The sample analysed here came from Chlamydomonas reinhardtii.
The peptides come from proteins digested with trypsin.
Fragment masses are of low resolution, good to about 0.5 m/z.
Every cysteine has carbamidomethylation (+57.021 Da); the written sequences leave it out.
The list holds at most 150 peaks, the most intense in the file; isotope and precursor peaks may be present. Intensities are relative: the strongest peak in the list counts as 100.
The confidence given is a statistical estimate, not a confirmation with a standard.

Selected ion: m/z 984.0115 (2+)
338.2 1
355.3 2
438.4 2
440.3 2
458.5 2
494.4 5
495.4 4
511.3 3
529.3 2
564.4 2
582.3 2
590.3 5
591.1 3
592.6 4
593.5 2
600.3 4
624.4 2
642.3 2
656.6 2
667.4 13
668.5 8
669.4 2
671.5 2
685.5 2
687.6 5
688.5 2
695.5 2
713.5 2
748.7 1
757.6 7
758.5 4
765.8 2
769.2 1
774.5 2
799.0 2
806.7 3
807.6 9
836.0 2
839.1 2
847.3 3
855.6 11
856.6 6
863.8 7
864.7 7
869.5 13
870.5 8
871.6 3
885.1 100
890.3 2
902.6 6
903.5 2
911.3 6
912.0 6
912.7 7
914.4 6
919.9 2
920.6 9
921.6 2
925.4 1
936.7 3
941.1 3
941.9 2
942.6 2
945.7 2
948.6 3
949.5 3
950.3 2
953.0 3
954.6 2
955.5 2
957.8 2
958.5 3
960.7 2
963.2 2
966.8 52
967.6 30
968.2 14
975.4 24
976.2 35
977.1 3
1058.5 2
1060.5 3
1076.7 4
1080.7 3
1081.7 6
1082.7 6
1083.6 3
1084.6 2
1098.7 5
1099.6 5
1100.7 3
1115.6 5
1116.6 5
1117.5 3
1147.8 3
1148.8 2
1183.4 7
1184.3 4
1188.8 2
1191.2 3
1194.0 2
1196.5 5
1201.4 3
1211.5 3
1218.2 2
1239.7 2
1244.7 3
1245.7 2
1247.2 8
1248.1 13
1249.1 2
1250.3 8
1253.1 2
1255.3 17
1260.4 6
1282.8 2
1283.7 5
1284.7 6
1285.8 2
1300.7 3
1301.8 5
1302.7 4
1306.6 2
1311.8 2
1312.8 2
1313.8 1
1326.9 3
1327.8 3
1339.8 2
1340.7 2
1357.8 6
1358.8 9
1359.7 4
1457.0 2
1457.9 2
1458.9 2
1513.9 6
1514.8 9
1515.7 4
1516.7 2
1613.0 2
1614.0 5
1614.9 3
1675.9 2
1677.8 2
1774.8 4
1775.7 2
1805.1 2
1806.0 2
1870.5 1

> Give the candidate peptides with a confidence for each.
1) QLIVGVNKMDSDTAGYKK: very strong

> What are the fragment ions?
667.4 -> y(6), 869.5 -> y(8), 870.5 -> y(8) iso1, 1081.7 -> b(10)-17, 1357.8 -> y(12), 1098.7 -> b(10), 1115.6 -> y(10), 494.4 -> b(5)-17, 1283.7 -> b(12)-17, 1300.7 -> b(12), 511.3 -> b(5), 1080.7 -> b(10)-18, 582.3 -> a(6), 355.3 -> b(3), 438.4 -> y(3), 1282.8 -> b(12)-18

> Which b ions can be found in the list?
b3, b5, b10 and b12.

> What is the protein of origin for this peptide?
Elongation factor Tu, chloroplastic (CHLRE_12g498600v5, A0A2K3D3E1), residues 193 to 210 (not unique: other genes encoding it, 2).

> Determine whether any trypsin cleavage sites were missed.
The missed-cleavage count is 2, with no cut after K8 and K17.